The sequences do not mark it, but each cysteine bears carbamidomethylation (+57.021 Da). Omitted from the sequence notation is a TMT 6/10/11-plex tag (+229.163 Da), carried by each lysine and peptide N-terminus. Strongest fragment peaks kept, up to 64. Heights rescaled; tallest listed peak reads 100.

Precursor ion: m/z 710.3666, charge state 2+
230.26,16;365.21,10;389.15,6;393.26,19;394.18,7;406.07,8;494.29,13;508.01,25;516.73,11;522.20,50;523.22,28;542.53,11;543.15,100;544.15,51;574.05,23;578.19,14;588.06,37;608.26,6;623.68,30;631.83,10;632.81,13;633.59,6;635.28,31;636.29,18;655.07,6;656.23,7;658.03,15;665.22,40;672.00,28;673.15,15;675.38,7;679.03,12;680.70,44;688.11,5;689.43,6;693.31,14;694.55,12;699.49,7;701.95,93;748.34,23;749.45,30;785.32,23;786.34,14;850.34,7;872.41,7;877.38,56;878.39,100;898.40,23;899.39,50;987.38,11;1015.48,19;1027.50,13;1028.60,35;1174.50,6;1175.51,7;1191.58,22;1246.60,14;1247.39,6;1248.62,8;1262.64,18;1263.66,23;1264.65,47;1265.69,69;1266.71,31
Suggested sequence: YELLEHCAR - firm
PTMs: only the fixed ones
Molecular formula: C59[13C]4H99N16[15N]O18S
Error: +0.5 ppm
Backbone bonds with an ion: 7 of 8
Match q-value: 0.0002
Protein: glutamine--tRNA ligase (PAPYR_2615, A0ABQ8URK0)
Residues whose order the peaks leave open: A8-R9
Ion assignments: y3 406.07, y4 543.15, y6 785.32, y7 898.40, y8 1027.50, b2 522.20, b3 635.28, b4 748.34, b5 877.38, b7 1174.50, y3-NH3 389.15, y5-NH3 655.07, a1 365.21, a2 494.29, b1 or y6^2 393.26, y6 iso1 786.34

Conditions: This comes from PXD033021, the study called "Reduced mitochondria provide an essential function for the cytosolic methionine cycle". The specimen is from Paratrimastix pyriformis. Protease for the digest: trypsin. Spectra from Orbitrap Fusion, fragmentation method CID. MS2 resolution: low (0.5 m/z tolerance).